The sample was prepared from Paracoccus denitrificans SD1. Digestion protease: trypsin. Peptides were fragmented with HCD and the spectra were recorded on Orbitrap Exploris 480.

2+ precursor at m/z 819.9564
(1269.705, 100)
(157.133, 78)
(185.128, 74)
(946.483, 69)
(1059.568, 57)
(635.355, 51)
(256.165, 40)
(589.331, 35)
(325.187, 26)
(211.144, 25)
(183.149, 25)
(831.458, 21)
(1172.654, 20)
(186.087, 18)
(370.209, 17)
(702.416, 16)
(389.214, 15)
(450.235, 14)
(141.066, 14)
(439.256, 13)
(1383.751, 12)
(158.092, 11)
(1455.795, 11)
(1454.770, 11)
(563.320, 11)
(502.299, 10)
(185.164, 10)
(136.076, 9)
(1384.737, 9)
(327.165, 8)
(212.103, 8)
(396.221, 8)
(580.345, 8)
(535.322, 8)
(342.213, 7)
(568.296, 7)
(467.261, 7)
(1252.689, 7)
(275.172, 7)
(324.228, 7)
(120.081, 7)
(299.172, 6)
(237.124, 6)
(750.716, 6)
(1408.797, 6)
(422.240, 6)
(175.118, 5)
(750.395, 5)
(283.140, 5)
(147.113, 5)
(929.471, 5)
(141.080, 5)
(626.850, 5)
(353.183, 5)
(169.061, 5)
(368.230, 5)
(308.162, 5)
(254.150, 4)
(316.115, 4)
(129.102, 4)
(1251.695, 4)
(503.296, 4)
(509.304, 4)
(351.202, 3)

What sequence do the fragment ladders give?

For precursor m/z 819.9564 and charge 2+: neutral mass 1637.898 Da.

The y series is read from the C-terminus and starts from water plus a proton (19.018):
y1 147.113: +128.095 = K
y(n) 275.172: +128.059 = a gap (could be Q, or A + G, in either order)
y(n) 389.214: +114.042 = N
y(n) 502.299: +113.085 = L/I
y(n) 589.331: +87.032 = S
y(n) 702.416: +113.085 = L/I
y(n) 831.458: +129.042 = E
y(n) 946.483: +115.025 = D
y(n) 1059.568: +113.085 = L/I
y(n) 1172.654: +113.086 = L/I
y(n) 1269.705: +97.051 = P
y(n) 1383.751: +114.046 = N
Step from the last y ion to MH+: 255.15 = a gap (could be R + V, in either order)

Take a proton (1.007) as the start and read the b series from the N-terminus:
b2 185.128: +184.121 = a gap (could be A + L/I, in either order)
b3 256.165: +71.037 = A
b4 370.209: +114.044 = N
b5 467.261: +97.052 = P
b6 580.345: +113.084 = L/I

Partial sequence: [gap 184.121]ANPLLDELSLN[gap 128.059]K. Read L as L or I.

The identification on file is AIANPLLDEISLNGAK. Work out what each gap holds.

The gap of 184.121 is AI, calculated 184.121.
The gap of 128.059 is GA, calculated 128.059.
The peptide's calculated mass is 1637.899 Da.

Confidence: firm, 99%
Fragment annotation: [(147.113, "y1"), (275.172, "y3"), (389.214, "y4"), (502.299, "y5"), (589.331, "y6"), (702.416, "y7"), (831.458, "y8"), (946.483, "y9"), (1059.568, "y10"), (1172.654, "y11"), (1269.705, "y12"), (635.355, "y12^2"), (1383.751, "y13"), (185.128, "b2"), (256.165, "b3"), (370.209, "b4"), (467.261, "b5"), (580.345, "b6"), (129.102, "y1-18"), (1251.695, "y12-18"), (1252.689, "y12-17"), (353.183, "b4-17"), (450.235, "b5-17"), (563.320, "b6-17"), (157.133, "a2"), (342.213, "a4"), (158.092, "AN-28 internal"), (183.149, "PL-28 internal"), (186.087, "AN internal"), (211.144, "PL internal"), (212.103, "NP internal"), (283.140, "ANP internal"), (299.172, "IAN internal"), (324.228, "PLL internal"), (325.187, "NPL internal"), (396.221, "IANP internal"), (439.256, "PLLD internal"), (568.296, "PLLDE internal")]